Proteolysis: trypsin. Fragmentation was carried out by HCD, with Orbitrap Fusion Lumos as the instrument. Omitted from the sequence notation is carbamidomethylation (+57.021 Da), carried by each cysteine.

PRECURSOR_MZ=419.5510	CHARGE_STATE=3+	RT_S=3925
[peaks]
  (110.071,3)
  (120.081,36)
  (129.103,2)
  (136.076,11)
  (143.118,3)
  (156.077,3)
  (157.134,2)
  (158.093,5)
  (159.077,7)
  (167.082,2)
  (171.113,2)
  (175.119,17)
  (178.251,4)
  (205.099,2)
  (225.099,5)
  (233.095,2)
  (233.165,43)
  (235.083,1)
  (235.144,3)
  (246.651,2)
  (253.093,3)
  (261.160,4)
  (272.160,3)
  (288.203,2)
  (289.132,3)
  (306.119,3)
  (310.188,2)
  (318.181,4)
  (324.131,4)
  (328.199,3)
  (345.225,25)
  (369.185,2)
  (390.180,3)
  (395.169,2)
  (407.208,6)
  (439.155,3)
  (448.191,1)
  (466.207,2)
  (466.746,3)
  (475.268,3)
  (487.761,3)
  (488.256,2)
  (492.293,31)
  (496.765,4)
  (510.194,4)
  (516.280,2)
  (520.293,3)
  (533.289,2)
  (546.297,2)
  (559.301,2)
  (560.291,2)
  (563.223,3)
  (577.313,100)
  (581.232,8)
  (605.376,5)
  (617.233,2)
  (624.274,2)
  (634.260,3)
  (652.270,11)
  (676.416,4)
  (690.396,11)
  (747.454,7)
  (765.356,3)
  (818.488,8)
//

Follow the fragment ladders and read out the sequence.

Neutral mass 1255.631 Da (precursor m/z 419.5510, 3+).

The y series is read from the C-terminus and starts from water plus a proton (19.018):
y1 175.119: +156.101 = R
y2 288.203: +113.084 = L/I
y3 345.225: +57.022 = G
y4 492.293: +147.068 = F
y5 605.376: +113.083 = L/I
y6 676.416: +71.040 = A
y7 747.454: +71.038 = A
y8 818.488: +71.034 = A
Interval from the last y ion to the full peptide (MH+): 438.15 = a gap of unknown composition

We read the b series from the N-terminus, starting from a proton (1.007):
b ion 439.155: +438.148 = a gap of unknown composition
b ion 510.194: +71.039 = A
b ion 581.232: +71.038 = A
b ion 652.270: +71.038 = A
b ion 765.356: +113.086 = L/I

Together the steps give (438.148 Da)AAALFGLR, with each open stretch written as its mass. I and L are not distinguished.

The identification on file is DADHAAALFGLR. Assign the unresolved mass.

438.148 Da is DADH, whose residues add up to 438.150.
The whole peptide comes to 1255.631 Da, against 1255.631 measured.

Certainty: very high
Peak assignments:
175.12  y1 +R
288.20  y2 +L
345.23  y3 +G
492.29  y4 +F
246.65  y4++
605.38  y5 +L
676.42  y6 +A
747.45  y7 +A
818.49  y8 +A
439.16  b4
510.19  b5 +A
581.23  b6 +A
652.27  b7 +A
765.36  b8 +L
158.09  y1-NH3
328.20  y3-NH3
475.27  y4-NH3
563.22  b6-H2O
634.26  b7-H2O
159.08  a2
624.27  a7
143.12  int. GL-CO
171.11  int. GL
205.10  int. FG
225.10  int. DH-CO
233.17  int. LF-CO
253.09  int. DH
261.16  int. LF
318.18  int. LFG
324.13  int. ADH
395.17  int. ADHA
110.07  H immonium
120.08  F immonium